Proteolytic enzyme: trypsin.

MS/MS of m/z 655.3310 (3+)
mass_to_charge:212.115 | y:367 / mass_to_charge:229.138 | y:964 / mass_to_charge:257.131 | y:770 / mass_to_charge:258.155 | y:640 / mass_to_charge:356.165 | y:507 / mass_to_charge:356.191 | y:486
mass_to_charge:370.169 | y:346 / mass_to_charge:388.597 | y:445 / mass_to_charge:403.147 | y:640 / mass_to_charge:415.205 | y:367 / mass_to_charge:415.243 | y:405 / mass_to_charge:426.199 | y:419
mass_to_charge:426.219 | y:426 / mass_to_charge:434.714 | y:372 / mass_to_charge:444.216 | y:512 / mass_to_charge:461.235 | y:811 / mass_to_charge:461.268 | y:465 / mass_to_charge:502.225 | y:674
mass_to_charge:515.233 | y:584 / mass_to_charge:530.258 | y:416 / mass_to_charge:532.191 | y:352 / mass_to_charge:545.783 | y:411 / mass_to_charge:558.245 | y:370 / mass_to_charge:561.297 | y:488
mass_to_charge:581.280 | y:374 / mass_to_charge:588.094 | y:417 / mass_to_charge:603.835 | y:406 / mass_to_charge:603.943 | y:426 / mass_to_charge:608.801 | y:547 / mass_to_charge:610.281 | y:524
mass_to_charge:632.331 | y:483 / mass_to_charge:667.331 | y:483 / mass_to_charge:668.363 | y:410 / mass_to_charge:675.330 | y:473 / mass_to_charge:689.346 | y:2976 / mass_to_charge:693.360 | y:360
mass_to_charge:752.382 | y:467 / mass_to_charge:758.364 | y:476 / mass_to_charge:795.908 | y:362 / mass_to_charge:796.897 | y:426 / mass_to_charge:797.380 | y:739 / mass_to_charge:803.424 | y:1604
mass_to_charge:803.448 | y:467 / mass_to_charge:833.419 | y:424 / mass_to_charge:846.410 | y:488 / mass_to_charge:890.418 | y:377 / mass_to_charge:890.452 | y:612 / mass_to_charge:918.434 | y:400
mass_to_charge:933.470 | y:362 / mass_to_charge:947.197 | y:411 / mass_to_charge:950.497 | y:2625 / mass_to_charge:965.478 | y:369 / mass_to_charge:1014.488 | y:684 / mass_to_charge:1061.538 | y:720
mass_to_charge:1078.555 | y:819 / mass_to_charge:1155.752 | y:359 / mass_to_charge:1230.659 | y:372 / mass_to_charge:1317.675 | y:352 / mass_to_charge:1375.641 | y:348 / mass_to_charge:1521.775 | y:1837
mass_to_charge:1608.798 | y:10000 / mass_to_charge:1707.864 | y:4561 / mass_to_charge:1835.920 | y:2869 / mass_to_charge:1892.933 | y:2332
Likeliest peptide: AGGAVSGEEKQFLEVWEK, probability 99%
Molecular formula: C88H134N22O29
Monoisotopic mass: 1962.9687 Da
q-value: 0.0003
What each peak is: {"561.297": "y4", "803.424": "y6 +LE", "950.497": "y7 +F", "1078.555": "y8 +Q", "603.835": "y9²⁺ +K", "668.363": "y10²⁺ +E", "1521.775": "y12 +GE", "1608.798": "y13 +S", "1707.864": "y14 +V", "1835.920": "y16 +GA", "1892.933": "y17 +G", "356.191": "b5", "1014.488": "b11", "581.280": "b12²⁺ +F", "444.216": "y3-H2O", "933.470": "y7-NH3", "1061.538": "y8-NH3", "1317.675": "y10-H2O", "752.382": "y12-H2O²⁺", "795.908": "y13-H2O²⁺", "434.714": "b10-H2O²⁺", "403.147": "int. SGEE"}